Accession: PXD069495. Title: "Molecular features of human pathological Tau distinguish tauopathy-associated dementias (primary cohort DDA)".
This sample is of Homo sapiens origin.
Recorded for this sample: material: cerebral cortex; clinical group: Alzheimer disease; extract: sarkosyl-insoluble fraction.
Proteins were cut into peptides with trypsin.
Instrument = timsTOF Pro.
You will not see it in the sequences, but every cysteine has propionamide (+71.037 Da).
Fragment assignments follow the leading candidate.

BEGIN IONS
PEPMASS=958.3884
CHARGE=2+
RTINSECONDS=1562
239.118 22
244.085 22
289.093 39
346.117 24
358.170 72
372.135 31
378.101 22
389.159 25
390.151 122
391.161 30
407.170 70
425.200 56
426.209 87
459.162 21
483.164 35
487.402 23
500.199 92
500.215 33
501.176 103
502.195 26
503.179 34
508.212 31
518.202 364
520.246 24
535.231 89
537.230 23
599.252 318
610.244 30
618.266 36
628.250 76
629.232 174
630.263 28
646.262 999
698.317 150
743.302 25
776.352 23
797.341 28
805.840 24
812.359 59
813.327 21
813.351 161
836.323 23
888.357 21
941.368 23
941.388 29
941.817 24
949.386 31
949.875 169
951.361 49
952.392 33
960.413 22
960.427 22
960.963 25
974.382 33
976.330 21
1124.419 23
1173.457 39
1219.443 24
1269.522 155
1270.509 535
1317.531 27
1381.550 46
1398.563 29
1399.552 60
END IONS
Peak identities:
  425.200 y3
  599.252 y4
  698.317 y5
  813.351 y6
  1173.457 y9
  1270.509 y10
  1398.563 y11
  289.093 b2
  390.151 b3
  518.202 b4
  646.262 b5
  743.302 b6
  974.382 b8
  1317.531 b11
  1381.550 y11-NH3
  805.840 y13-NH3²⁺
  372.135 b3-H2O
  500.199 b4-H2O
  501.176 b4-NH3
  628.250 b5-H2O
  629.232 b5-NH3
  618.266 a5
  949.386 precursor-H2O²⁺
  949.875 precursor-NH3²⁺
  358.170 TQQ internal
Possible peptides:
- CNTQQPGCEN(+0.98)VCYDK	0.90
Calculated mass: 1914.7546 Da
Error: +4.0 ppm
Share of listed intensity explained: 73%
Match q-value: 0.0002
Organism: Homo sapiens
Neutral mass: 1914.762 Da
Order not fixed by the main ion series: C1-N2, G7-C8, Y13-K15